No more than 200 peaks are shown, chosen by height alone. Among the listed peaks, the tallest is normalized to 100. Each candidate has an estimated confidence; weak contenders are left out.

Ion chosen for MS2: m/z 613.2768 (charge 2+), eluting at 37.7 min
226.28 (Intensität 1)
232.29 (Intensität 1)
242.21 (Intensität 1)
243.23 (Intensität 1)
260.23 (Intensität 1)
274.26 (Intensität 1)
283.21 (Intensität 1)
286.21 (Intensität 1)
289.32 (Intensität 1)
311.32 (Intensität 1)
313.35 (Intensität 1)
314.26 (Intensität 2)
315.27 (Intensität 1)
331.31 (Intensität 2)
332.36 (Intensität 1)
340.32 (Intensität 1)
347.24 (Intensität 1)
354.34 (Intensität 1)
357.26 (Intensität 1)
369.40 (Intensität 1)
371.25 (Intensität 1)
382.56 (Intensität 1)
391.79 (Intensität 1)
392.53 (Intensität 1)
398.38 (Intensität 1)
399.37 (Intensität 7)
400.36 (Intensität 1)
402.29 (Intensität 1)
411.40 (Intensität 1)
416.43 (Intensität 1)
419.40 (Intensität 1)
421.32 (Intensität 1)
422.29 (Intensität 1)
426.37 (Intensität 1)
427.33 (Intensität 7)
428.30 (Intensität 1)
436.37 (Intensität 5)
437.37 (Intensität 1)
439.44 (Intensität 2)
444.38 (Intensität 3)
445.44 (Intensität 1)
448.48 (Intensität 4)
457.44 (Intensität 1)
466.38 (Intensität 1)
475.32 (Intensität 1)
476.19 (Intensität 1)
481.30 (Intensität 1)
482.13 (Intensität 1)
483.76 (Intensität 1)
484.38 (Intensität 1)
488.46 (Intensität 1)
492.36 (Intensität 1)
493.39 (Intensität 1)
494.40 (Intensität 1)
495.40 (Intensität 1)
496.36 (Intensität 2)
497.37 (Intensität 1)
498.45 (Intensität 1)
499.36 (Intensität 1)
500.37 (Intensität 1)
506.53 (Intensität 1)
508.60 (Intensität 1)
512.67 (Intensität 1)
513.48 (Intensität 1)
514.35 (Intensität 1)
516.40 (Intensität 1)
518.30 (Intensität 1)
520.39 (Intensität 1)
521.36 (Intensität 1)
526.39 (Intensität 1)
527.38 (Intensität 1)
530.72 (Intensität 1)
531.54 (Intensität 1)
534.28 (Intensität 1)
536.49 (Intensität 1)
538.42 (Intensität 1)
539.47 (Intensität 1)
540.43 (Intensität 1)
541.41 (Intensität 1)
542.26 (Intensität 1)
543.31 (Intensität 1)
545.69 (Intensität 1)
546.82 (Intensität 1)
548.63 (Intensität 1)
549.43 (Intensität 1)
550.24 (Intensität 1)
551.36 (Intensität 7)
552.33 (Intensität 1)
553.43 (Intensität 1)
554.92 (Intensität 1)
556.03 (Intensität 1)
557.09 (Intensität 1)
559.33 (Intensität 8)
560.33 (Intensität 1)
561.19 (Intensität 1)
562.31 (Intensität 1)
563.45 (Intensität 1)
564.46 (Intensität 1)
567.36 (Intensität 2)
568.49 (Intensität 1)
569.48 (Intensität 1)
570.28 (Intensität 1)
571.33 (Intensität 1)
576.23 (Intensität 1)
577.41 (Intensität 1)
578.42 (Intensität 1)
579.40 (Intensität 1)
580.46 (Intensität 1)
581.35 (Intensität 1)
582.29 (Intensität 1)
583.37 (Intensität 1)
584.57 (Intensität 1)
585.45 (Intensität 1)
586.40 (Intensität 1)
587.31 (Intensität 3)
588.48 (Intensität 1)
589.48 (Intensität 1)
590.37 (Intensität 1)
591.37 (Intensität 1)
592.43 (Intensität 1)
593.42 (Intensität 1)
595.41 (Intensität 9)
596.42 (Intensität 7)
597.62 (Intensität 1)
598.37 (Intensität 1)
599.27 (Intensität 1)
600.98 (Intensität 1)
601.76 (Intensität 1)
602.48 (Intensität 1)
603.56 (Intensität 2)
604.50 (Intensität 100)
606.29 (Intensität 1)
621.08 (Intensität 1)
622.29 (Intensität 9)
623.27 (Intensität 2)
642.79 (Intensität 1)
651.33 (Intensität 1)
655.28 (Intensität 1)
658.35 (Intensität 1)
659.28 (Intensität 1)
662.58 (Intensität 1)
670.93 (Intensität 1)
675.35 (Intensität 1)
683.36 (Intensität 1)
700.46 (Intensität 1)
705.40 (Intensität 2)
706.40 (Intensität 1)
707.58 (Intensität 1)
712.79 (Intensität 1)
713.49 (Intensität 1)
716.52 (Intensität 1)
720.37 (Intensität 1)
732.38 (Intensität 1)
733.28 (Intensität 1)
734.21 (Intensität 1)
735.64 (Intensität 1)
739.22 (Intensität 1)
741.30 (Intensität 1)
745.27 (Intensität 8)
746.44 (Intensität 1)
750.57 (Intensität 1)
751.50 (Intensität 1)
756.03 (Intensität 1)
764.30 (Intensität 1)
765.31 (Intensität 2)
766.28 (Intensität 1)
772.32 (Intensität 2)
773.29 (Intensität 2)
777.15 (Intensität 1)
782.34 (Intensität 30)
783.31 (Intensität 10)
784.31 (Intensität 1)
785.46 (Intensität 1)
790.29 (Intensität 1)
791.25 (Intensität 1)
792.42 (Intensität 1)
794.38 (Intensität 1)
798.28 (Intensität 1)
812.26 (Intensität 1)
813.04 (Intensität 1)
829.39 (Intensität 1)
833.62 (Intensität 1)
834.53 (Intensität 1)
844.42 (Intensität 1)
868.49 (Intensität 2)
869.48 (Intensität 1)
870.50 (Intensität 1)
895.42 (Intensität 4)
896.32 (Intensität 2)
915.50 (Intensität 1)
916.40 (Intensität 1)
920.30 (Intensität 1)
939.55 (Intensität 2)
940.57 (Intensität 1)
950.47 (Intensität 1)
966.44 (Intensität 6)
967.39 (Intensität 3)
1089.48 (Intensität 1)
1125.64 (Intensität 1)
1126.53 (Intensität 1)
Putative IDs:
1) QMAIC(+57.02)ADFNR | 99%
Modifications: carbamidomethylation on C5; Intensity explained: 57%; Bonds covered: 6 of 9; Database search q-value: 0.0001; Protein match: aspartate--tRNA ligase (CHLRE_06g279150v5, A8J1X8); Position in protein: 300-309; Protein's organism: Chlamydomonas reinhardtii
Ions assigned:
precursor-H2O++	604.50
y(6)	782.34
y(6) iso1	783.31
y(5)	622.29
y(4)	551.36
b(4)-NH3	427.33
y(8)	966.44
y(3)	436.37
y(7)	895.42
y(7)++	448.48
y(8) iso1	967.39
b(5)-NH3	587.31
b(4)	444.38
b(3)	331.31
y(5) iso1	623.27
y(6)-NH3	765.31
y(7) iso1	896.32
y(4) iso1	552.33
b(4)-NH3 iso1	428.30
b(5)-NH3 iso1	588.48
y(3) iso1	437.37
b(4) iso1	445.44
y(6)-NH3 iso1	766.28

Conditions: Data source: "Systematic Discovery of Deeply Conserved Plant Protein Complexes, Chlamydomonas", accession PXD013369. The sample was sourced from Chlamydomonas reinhardtii. Native lysis (liquid N2 grinding, freeze-thaw, NP40 buffer, sonication) or CelLytic PN nuclear extraction; SEC (BioSep-SEC-s4000) or mixed-bed ion exchange (PolyWAX-PolyWAX-PolyCAT); trypsin digestion (SP3 or in solution); C18 desalting; 75 min topspeed CID LC-MS/MS on Orbitrap Fusion or Fusion Lumos. Conditions of this sample: run type: fraction series; material: whole cells; fraction: 50. Protease used: trypsin. Fragmentation method: CID. MS2 resolution: low (0.5 m/z tolerance).